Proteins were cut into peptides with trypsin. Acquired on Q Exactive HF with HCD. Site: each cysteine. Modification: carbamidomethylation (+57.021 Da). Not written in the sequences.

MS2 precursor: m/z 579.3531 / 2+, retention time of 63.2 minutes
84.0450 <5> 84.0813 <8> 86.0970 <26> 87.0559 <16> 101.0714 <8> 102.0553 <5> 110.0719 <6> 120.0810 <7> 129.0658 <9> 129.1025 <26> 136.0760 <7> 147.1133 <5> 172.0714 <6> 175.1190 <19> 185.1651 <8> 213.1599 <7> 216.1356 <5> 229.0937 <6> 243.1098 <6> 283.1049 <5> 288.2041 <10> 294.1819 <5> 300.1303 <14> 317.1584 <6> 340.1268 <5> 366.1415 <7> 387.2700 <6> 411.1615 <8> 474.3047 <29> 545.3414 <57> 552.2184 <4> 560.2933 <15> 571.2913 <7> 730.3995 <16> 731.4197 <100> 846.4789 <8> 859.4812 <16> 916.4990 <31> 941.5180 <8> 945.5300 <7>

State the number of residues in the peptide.
The peptide is 10 residues long.

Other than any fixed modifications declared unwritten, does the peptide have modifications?
No modification to report.

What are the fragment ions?
m/z 175.1190: y1
m/z 288.2041: y2
m/z 387.2700: y3
m/z 846.4789: y7
m/z 945.5300: y8
m/z 213.1599: b2
m/z 185.1651: a2
m/z 84.0450: imm E-H2O
m/z 86.0970: imm L/I
m/z 101.0714: imm Q
m/z 102.0553: imm E

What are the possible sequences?
1. VLVTETQVIR | confident, 99%

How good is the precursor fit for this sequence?
The calculated m/z is 579.3481, so the error is +8.7 ppm.